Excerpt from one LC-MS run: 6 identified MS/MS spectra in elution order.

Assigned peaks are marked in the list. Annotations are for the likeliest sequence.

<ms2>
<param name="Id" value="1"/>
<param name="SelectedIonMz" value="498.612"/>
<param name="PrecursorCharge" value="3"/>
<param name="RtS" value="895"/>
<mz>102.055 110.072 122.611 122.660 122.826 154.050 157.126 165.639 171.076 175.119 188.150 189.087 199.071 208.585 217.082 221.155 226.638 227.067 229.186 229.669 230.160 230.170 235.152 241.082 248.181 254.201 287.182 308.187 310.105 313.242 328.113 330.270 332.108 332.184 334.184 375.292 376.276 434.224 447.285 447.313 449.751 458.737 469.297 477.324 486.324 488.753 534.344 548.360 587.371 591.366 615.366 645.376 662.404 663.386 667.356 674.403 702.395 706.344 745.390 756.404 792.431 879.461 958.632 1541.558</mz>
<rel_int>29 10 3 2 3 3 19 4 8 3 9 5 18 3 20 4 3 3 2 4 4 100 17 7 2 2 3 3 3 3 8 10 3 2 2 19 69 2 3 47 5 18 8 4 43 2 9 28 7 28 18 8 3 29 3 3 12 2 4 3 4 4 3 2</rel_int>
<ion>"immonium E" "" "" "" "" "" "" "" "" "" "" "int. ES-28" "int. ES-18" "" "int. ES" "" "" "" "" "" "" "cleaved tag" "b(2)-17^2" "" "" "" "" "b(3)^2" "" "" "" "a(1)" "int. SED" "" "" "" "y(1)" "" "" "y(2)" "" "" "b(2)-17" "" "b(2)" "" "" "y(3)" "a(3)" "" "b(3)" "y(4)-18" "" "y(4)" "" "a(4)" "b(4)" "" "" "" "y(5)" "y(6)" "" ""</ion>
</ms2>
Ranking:
1. K[TMT6plex]QESEDTAK[TMT6plex]: 0.98

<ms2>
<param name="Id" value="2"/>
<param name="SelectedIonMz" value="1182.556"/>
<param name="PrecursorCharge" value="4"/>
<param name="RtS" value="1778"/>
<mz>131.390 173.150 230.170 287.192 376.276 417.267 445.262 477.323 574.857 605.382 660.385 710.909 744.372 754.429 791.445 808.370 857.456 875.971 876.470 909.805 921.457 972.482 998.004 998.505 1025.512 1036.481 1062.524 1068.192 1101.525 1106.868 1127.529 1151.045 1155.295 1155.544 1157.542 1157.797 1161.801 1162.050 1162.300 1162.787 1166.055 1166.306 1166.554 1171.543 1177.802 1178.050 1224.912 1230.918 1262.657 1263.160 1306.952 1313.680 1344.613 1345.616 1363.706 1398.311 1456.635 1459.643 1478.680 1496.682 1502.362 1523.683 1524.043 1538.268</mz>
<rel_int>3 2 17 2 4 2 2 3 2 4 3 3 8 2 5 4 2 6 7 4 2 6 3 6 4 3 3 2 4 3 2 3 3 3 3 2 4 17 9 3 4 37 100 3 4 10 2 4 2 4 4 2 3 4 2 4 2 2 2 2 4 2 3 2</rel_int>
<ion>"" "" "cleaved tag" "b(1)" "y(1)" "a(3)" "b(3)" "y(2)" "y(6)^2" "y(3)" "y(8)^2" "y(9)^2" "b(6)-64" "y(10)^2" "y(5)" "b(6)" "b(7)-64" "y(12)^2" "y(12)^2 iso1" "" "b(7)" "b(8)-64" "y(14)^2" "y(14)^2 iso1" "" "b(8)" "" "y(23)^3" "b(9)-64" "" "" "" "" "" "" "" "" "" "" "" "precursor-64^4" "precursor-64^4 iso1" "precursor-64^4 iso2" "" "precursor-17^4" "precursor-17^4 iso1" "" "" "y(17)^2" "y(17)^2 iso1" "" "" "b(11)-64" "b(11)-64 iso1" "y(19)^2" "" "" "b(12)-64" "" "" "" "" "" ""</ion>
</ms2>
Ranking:
1. [TMT6plex]-GGTM[Oxidation]TDLDEQDDESMETTGK[TMT6plex]DEDENSTGNK[TMT6plex]GEQTK[TMT6plex] as its M+2 isotope: 0.98

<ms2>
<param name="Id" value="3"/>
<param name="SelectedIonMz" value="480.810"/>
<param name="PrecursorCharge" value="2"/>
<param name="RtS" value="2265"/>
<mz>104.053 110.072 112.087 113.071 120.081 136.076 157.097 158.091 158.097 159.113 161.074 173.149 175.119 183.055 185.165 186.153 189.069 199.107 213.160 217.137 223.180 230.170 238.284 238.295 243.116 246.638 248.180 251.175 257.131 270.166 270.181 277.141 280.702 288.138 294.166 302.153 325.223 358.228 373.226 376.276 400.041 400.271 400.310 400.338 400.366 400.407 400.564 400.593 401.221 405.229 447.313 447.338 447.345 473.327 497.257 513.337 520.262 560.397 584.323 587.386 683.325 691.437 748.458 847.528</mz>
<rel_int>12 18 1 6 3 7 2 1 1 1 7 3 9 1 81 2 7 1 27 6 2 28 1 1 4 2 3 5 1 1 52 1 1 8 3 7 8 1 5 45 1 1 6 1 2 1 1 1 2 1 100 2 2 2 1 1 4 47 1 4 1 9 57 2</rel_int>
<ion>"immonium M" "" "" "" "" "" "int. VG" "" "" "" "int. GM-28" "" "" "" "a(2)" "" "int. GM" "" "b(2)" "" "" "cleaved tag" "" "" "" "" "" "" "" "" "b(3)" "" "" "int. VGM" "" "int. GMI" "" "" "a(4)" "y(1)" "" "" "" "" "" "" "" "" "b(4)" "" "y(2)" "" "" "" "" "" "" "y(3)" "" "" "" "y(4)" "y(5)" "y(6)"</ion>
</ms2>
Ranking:
1. IVGMIAK[TMT6plex]: 0.99

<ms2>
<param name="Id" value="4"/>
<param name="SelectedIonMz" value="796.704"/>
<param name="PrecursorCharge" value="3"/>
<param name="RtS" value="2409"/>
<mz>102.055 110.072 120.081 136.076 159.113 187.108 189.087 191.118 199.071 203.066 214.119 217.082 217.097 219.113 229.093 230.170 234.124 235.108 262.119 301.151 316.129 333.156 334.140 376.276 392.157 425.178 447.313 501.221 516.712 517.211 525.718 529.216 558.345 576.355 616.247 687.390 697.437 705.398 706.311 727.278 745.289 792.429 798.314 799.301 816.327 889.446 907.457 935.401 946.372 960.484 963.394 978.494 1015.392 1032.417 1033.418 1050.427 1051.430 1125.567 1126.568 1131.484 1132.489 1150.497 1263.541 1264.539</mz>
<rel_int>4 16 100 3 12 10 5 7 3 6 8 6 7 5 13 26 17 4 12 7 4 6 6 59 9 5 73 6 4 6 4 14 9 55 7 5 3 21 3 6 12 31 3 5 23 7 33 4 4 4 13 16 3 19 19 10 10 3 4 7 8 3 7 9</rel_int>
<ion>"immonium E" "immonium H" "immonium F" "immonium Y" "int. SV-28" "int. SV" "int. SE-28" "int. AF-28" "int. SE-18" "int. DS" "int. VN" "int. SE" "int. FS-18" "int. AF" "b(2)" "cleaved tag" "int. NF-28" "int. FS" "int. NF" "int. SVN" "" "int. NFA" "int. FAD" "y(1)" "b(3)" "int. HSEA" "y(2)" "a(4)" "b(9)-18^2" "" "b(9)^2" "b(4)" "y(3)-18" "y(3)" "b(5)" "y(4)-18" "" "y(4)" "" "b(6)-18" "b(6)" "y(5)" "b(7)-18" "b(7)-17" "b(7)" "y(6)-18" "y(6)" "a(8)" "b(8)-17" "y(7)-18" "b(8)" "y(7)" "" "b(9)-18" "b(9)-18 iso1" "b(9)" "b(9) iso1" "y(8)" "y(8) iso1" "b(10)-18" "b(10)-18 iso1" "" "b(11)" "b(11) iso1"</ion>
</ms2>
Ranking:
1. NNYHSEAFSVNFADSEEAK[TMT6plex]: 0.99

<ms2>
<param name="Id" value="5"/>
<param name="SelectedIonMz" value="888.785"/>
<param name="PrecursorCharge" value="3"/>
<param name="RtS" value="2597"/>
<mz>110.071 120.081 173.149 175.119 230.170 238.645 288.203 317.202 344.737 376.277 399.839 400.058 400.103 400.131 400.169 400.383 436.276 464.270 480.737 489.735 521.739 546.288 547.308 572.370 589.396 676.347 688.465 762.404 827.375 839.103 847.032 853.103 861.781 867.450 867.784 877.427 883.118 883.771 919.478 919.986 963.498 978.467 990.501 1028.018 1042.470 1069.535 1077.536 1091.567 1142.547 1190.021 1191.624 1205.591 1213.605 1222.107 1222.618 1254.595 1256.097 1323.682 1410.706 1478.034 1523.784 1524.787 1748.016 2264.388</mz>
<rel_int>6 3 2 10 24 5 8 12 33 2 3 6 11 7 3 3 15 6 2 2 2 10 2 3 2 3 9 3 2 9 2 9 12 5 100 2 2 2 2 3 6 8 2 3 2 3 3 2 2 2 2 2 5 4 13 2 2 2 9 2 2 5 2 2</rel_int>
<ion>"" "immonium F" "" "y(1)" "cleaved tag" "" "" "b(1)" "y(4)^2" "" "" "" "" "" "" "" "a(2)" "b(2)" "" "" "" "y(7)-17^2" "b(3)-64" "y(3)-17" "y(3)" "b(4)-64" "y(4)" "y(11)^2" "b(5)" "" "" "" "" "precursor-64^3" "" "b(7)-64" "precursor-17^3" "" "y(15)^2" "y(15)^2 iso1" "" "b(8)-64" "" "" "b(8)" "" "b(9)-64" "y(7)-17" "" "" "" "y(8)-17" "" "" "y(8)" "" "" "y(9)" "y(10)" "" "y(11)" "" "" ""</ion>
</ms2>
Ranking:
1. [TMT6plex]-SFM[Oxidation]ESGGTVLSTNW[Dioxidation]SDVGK[TMT6plex]R: 0.85
2. another sequence or form: 0.15

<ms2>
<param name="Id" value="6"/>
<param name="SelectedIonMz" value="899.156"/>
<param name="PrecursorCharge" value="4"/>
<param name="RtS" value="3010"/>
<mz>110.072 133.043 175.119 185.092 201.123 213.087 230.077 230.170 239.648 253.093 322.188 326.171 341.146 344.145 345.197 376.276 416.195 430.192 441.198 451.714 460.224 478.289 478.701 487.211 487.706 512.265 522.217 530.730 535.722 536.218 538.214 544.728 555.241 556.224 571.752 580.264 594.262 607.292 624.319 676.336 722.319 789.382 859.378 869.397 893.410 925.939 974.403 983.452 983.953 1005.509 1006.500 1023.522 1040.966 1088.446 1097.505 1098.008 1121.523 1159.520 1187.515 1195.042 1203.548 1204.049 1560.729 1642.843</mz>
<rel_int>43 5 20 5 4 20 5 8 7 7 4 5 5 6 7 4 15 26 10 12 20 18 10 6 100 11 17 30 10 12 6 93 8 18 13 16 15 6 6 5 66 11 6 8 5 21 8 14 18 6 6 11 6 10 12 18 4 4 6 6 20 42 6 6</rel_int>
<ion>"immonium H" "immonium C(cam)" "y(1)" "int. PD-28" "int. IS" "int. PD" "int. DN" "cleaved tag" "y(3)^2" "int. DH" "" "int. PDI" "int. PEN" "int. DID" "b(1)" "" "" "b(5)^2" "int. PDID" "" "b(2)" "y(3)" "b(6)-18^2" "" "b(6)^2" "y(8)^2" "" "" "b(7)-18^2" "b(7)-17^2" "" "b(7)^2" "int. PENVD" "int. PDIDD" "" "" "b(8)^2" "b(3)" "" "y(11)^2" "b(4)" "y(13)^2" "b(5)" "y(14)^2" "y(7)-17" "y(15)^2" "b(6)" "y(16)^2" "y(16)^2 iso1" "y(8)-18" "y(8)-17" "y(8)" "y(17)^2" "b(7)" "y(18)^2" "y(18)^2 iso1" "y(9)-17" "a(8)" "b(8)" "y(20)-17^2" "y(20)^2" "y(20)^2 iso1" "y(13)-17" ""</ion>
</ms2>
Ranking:
1. [TMT6plex]-DDFDHDNVPDIDDIC[Carbamidomethyl]PENVDISETDFRR as its M+1 isotope: 0.99

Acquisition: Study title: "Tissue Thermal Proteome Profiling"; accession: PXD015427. The biological source of the sample is Rattus norvegicus. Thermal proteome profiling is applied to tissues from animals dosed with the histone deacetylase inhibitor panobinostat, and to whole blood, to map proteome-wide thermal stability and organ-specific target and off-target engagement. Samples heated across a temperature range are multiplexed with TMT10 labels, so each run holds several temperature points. Proteolytic enzyme: trypsin. Tandem mass spectra were obtained on Q Exactive by means of HCD fragmentation.